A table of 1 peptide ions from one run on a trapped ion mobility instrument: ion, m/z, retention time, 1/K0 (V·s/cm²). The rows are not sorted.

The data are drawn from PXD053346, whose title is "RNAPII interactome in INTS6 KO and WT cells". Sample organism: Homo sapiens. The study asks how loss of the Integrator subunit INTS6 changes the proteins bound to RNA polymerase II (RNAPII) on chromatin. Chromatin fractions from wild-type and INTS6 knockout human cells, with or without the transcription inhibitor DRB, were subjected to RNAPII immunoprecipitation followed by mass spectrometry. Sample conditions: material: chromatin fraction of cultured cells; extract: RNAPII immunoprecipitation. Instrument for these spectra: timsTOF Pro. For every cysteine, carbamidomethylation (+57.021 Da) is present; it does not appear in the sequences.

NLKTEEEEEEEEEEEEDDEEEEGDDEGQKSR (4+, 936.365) RT 14.4 min; 1/K0 = 1.011